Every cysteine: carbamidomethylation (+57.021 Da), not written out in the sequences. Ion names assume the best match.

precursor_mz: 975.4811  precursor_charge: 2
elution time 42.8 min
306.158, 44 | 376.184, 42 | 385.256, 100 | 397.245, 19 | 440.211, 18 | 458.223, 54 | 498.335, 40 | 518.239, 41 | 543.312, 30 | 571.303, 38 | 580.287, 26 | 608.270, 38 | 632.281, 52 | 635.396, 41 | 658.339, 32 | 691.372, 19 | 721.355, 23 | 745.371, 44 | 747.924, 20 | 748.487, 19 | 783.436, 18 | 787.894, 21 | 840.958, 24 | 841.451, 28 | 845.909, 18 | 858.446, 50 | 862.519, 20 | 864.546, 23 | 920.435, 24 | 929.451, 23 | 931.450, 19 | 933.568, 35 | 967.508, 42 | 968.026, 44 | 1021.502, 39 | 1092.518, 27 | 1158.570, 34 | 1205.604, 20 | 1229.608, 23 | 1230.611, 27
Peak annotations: {"y2 +MR": 306.158, "y4 +PD": 518.239, "y5 +N": 632.281, "y6 +I": 745.371, "y7 +L": 858.446, "y8 +Y": 1021.502, "y9 +H": 1158.570, "y10 +A": 1229.608, "y13++ +TMI": 787.894, "b3 +LFD": 376.184, "b5 +TM": 608.270, "b6 +I": 721.355, "b8 +AH": 929.451, "b9 +Y": 1092.518, "b10 +L": 1205.604, "internal-INPD": 440.211, "y10 13C": 1230.611}
Putative IDs: {"LFDTMIAHYLINPDMR": "99%"}
Mods: none | Molecular formula: C88H136N22O24S2 | Calculated monoisotopic mass: 1948.9539 Da | Share of listed intensity explained: 44% | Bonds covered: 10 of 15 | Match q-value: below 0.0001 | Observed mass: 1948.948 Da | Order taken from the database: L1-D3, T4-M5, P13-D14, M15-R16

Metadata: The sample was prepared from Flavobacterium sp. F52. Sample details: material: whole cells; medium: minimal A medium with glucose. Peptides were produced with trypsin as the protease. Tandem mass spectra were obtained on Orbitrap Fusion.